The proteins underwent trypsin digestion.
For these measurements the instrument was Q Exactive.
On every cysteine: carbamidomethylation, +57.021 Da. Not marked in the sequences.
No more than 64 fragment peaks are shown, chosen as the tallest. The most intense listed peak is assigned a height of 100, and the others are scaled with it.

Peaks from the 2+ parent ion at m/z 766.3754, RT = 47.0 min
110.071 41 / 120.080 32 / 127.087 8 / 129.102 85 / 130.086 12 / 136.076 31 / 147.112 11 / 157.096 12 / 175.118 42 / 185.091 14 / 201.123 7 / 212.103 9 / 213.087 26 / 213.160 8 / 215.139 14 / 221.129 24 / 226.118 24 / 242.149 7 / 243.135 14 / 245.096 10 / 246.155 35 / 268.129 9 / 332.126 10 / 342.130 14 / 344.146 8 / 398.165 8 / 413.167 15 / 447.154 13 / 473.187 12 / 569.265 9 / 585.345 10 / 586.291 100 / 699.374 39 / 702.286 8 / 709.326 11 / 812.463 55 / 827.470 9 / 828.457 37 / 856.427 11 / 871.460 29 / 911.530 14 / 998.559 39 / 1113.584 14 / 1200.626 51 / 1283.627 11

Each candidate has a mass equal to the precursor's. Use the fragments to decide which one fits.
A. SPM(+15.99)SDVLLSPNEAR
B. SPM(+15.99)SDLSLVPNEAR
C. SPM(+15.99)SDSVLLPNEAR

SPM(+15.99)SDSVLLPNEAR, candidate C.

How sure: high, 99%
Peaks accounted for: y5 at 586.291; y7 at 812.463; y11 at 1200.626; y1 at 175.118; y6 at 699.374; y9 at 998.559; y2 at 246.155; b2 at 185.091; y8 at 911.530; y10 at 1113.584; int. PM(+15.99)SD at 447.154; a2 at 157.096; b3 at 332.126; int. PM(+15.99) at 245.096; b3-64 at 268.129; y5-17 at 569.265; int. PN at 212.103; int. VL at 213.160